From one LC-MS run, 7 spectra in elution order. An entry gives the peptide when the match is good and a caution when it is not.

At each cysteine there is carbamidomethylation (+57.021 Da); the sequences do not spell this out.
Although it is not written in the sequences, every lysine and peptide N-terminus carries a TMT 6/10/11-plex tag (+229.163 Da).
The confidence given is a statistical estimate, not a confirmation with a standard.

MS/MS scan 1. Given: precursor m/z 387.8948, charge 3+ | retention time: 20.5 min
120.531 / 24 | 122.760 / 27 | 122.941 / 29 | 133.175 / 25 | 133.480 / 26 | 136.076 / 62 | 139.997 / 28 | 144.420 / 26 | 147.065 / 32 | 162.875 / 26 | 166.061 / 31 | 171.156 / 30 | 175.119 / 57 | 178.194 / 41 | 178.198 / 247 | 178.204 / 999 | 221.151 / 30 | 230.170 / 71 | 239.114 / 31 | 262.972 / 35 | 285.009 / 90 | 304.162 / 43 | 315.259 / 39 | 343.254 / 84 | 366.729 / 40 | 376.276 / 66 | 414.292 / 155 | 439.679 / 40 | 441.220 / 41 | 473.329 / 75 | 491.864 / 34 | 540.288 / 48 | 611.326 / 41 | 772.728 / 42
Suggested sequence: LAHAVHER
Confidence: very high
Modifications: only the fixed ones; Calculated mass: 1160.6617 Da; Error: +0.7 ppm; Share of listed intensity explained: 21%; Taxon: Mus musculus
Annotated peaks: 175.119 -> y1 | 230.170 -> tag ion | 304.162 -> y2 | 315.259 -> a1 | 343.254 -> b1 | 414.292 -> b2 | 441.220 -> y3 | 540.288 -> y4 | 611.326 -> y5

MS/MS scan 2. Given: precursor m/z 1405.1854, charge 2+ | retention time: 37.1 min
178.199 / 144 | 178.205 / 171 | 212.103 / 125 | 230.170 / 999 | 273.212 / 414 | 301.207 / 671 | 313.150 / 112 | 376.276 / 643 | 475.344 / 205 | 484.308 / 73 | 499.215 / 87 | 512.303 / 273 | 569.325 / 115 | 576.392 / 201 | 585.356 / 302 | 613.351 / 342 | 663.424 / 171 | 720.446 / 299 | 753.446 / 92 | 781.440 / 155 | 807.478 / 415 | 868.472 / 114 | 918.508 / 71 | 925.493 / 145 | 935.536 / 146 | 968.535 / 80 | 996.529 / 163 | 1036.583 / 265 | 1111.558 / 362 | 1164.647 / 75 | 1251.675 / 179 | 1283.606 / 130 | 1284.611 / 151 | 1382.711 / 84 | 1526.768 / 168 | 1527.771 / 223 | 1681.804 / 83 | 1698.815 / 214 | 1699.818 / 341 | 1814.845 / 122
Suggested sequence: unassigned

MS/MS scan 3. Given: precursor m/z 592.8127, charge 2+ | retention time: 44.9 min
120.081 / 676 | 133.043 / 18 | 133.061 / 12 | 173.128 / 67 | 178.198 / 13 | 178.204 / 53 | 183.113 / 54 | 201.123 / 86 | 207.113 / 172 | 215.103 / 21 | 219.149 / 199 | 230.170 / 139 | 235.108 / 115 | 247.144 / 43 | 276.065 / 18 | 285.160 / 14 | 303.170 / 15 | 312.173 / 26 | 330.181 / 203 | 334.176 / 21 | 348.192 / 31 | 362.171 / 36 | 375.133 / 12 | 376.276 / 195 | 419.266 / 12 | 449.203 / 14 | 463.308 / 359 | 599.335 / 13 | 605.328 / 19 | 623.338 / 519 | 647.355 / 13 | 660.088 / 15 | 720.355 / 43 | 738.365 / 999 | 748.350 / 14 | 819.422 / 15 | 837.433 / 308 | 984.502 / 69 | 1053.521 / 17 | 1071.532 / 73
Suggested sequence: M(ox)GGACSK
Confidence: low
Annotated peaks: 133.043 -> immonium C(cam) | 230.170 -> tag ion | 376.276 -> y1 | 463.308 -> y2 | 605.328 -> y3-H2O | 623.338 -> y3

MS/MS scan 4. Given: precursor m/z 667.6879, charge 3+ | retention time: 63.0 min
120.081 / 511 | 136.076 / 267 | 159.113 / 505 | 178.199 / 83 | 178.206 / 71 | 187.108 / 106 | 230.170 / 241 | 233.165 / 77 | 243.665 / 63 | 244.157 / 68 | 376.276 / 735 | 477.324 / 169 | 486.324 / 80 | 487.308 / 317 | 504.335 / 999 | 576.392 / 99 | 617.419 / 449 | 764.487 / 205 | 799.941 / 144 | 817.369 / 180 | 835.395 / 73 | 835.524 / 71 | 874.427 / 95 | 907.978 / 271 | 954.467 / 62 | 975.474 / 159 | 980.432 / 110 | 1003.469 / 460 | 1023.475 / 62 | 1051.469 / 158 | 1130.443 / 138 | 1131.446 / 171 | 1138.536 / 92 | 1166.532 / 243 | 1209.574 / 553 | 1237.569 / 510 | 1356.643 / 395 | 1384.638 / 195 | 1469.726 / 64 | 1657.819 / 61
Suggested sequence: none found

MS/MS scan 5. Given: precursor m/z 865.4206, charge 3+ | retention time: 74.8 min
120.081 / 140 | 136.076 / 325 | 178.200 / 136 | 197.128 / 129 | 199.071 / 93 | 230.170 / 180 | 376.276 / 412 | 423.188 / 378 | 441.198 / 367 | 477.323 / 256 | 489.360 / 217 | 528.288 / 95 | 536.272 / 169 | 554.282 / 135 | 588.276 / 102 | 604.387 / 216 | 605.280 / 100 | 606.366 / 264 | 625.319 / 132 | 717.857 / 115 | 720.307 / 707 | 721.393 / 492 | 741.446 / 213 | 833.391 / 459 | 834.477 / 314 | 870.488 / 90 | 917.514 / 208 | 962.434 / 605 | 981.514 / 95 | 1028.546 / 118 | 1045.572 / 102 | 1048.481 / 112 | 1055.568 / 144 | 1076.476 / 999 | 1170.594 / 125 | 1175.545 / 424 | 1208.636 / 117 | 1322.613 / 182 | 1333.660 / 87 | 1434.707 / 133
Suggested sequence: DMEDLENVFYQM(ox)IDETK
Confidence: very high
Modifications: oxidation on M12; Calculated mass: 2593.2334 Da; Error: +2.5 ppm; Share of listed intensity explained: 67%
Annotated peaks: 120.081 -> immonium F | 136.076 -> immonium Y | 230.170 -> tag ion | 376.276 -> y1 | 477.323 -> y2 | 605.280 -> b3 | 606.366 -> y3 | 720.307 -> b4 | 721.393 -> y4 | 833.391 -> b5 | 834.477 -> y5 | 917.514 -> y6-CH4SO | 962.434 -> b6 | 981.514 -> y6 | 1045.572 -> y7-CH4SO | 1048.481 -> a7 | 1076.476 -> b7 | 1175.545 -> b8 | 1208.636 -> y8-CH4SO | 1322.613 -> b9

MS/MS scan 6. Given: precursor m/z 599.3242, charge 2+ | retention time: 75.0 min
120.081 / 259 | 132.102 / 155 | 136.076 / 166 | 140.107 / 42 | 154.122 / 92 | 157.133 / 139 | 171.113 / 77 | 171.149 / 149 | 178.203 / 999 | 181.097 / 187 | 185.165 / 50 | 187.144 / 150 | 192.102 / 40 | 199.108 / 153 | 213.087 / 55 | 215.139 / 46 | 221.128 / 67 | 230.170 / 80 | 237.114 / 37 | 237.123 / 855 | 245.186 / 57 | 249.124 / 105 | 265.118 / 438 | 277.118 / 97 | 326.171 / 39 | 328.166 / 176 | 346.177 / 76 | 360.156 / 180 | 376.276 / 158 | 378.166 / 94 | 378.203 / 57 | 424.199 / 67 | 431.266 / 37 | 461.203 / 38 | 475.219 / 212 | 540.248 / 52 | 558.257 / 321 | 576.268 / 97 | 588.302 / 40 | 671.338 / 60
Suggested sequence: not identified

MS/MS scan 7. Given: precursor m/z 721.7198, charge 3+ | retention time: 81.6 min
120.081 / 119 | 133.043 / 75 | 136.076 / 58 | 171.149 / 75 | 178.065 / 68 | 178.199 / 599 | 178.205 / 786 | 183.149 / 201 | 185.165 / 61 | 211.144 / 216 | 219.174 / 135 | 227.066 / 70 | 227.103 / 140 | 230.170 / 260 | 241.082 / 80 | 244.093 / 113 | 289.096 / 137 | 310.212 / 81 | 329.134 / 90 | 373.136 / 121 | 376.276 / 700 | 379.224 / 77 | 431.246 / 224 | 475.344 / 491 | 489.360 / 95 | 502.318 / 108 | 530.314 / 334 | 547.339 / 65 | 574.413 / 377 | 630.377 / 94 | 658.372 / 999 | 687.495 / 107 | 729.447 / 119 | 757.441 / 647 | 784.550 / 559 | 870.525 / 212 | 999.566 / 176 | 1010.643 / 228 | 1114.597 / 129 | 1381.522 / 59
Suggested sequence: no reliable match
Several fragments fit a peptide of similar m/z: GGSVQVLEDQELTCQPEPLVVK/4 at m/z 721.64, with 376.276 -> y1 | 431.246 -> b3 | 475.344 -> y2 | 530.314 -> b4 | 574.413 -> y3 | 658.372 -> b5 | 687.495 -> y4 | 757.441 -> b6 | 784.550 -> y5 | 870.525 -> b7 | 999.566 -> b8 | 1010.643 -> y7 | 1114.597 -> b9

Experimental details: Sample from Mus musculus. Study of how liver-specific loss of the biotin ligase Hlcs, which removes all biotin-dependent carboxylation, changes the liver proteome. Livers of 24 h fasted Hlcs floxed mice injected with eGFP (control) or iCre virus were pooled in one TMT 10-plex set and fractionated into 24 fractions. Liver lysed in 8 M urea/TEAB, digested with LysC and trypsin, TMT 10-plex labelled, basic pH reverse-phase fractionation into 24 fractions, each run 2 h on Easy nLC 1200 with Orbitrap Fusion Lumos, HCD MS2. Sample conditions: run type: fraction series; material: liver; genotype: Hlcs floxed; time: 24 h fasted; tmt mix: eGFP-injected control and iCre-injected Hlcs liver knockout; fraction: 15. For digestion, trypsin was used. Spectra from Orbitrap Fusion Lumos, fragmentation method HCD.